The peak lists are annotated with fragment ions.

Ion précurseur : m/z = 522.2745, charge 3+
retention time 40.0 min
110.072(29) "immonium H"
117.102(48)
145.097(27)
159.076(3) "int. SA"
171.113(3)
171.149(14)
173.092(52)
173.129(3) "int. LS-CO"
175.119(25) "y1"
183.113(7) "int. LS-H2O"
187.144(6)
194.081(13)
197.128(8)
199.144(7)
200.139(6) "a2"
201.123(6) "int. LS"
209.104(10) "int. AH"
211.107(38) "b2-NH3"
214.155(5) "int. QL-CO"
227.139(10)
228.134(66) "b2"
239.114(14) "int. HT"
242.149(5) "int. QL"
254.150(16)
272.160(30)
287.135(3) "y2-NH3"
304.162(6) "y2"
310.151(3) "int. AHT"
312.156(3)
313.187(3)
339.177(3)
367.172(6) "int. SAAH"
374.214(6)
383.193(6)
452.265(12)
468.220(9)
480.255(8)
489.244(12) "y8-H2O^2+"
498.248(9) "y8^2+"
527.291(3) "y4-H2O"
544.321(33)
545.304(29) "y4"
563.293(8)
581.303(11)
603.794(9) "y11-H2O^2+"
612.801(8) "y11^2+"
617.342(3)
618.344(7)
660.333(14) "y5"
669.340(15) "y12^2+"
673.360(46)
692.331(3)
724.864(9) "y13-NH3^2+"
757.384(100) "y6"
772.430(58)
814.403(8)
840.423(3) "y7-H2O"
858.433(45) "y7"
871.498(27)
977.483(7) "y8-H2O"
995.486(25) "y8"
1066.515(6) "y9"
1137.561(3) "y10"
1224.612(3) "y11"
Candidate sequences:
1) VQLSAAHTPDQIER, probability 0.99
PTMs: none; Theoretical neutral mass: 1563.8005 Da; Matched intensity: 52%; Backbone bonds with an ion: 11 of 13; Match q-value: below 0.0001
Further peaks fit a co-eluting peptide: TAVVEGLAQR, charge 2, m/z 522.30; its peaks: b2 173.092, b3 272.160, y3 374.214, y5 544.321, y6 673.360, y7 772.430, y8 871.498

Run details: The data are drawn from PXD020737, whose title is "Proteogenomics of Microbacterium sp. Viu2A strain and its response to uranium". The material is from Microbacterium sp. Conditions of this sample: strain: Viu2A. The protein sample was treated with trypsin for digestion. Data were collected on Q Exactive HF.